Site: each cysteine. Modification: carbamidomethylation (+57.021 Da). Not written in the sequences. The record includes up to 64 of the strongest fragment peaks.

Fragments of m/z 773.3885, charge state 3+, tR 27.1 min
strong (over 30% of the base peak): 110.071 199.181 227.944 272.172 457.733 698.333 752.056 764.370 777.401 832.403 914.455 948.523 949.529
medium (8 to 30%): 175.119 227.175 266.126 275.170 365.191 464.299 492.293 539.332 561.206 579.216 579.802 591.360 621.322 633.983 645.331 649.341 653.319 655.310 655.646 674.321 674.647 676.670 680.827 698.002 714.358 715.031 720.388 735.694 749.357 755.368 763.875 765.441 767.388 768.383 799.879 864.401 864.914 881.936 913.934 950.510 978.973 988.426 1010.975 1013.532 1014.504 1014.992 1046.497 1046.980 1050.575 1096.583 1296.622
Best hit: ILAGHVETHAEM[+15.9949]VHGAFQAQR - 75% / something else - 25%
Observed mass: 2317.144 Da
Ions assigned: 175.119 y1, 649.341 y5, 720.388 y6, 777.401 y7, 914.455 y8, 457.733 y8 2+, 1013.532 y9, 680.827 y12 2+, 749.357 y13 2+, 864.401 y15 2+, 913.934 y16 2+, 1010.975 y18 2+, 674.321 y18 3+, 1046.497 y19 2+, 698.002 y19 3+, 735.694 y20 3+, 227.175 b2, 492.293 b5, 591.360 b6, 579.802 b11 2+, 653.319 b12 2+, 832.403 y15-CH4SO 2+, 881.936 y16-CH4SO 2+, 978.973 y18-CH4SO 2+, 199.181 a2, 464.299 a5, 752.056 precursor-CH4SO 3+, 767.388 precursor-H2O 3+, 266.126 int AGH, 365.191 int AGHV, 110.071 imm(H), 698.333 y19 3+ M+1

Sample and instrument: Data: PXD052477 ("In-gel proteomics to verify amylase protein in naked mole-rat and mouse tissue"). Species listed for the study: Mus musculus and Heterocephalus glaber. Enzymatic digestion was performed using trypsin. The measurements used Orbitrap Exploris 480 as the mass spectrometer and HCD for fragmentation.